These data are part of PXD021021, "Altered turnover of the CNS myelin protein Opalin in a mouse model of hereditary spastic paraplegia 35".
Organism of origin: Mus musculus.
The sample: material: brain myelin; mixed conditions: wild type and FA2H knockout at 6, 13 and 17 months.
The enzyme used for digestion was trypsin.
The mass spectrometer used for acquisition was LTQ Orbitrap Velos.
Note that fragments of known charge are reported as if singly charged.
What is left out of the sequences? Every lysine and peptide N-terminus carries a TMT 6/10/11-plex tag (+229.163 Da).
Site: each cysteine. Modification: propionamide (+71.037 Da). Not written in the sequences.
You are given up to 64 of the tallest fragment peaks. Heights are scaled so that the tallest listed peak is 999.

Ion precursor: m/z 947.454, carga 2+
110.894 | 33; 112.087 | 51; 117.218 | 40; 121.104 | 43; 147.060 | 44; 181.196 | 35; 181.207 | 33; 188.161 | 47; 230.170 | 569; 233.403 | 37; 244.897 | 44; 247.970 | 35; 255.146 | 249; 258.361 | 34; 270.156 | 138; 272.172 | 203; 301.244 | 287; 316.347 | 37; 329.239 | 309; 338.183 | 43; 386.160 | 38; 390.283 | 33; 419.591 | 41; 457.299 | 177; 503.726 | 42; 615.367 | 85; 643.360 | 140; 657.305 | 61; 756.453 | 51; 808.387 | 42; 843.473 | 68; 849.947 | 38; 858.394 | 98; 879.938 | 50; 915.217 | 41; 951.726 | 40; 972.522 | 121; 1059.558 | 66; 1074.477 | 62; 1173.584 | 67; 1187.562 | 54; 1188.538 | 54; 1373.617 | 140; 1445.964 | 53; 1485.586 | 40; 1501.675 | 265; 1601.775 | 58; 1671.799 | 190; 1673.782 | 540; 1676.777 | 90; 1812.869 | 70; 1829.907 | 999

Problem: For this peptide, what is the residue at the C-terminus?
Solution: Arginine (R).

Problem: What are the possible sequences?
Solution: VQGELSESNCGAM(+15.99)PR
Posterior probability: 0.99
Runners-up: n/a

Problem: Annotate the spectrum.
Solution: 230.17 intact tag | 329.24 b(1) | 301.24 a(1) | 1501.68 y(14)-CH4SO | 255.15 y(2)-NH3 | 272.17 y(2) | 457.30 b(2) | 643.36 b(4) | 1373.62 y(13)-CH4SO | 972.52 b(7) | 858.39 y(8)-CH4SO | 615.37 a(4) | 843.47 b(6) | 1173.58 b(9) | 1059.56 b(8) | 112.09 immonium R-NH3 | 756.45 b(5)

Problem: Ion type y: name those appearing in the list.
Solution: y2.

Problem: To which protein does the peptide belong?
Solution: Contactin-associated protein 1 (Cntnap1, O54991), residues 1242 to 1256.